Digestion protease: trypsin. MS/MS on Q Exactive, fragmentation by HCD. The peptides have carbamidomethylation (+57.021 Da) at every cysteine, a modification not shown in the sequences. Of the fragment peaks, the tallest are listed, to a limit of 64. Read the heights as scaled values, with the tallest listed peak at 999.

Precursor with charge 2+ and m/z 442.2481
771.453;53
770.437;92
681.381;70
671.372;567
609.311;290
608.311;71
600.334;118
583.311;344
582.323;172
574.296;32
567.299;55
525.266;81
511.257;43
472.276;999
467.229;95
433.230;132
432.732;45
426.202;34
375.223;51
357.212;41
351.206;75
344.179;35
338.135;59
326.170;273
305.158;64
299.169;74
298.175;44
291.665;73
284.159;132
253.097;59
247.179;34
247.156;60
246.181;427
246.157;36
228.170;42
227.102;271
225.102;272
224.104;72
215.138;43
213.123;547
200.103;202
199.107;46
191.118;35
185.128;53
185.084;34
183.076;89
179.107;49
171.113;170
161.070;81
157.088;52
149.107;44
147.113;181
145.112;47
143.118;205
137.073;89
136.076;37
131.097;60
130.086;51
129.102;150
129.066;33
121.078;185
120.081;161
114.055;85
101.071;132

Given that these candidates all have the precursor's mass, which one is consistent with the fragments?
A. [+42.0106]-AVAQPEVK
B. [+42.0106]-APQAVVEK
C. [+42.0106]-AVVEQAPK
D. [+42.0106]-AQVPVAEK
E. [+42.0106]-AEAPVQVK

A
Matched b and y ions by option: 10 for A, 4 for B, 5 for C, 3 for D and 4 for E.

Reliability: secure, 99%
Ions assigned: 101.071 imm(Q) | 114.055 b1 | 129.102 y1-H2O | 130.086 y1-NH3 | 143.118 int VA-CO | 147.113 y1 | 171.113 int VA | 185.128 a2 | 199.107 int PE-CO | 200.103 int AQ | 213.123 b2 | 227.102 int PE | 228.170 y2-H2O | 246.181 y2 | 284.159 b3 | 291.665 y5-H2O^2 | 299.169 int VAQ | 326.170 int PEV | 357.212 y3-H2O | 375.223 y3 | 472.276 y4 | 582.323 y5-H2O | 583.311 y5-NH3 | 600.334 y5 | 671.372 y6 | 770.437 y7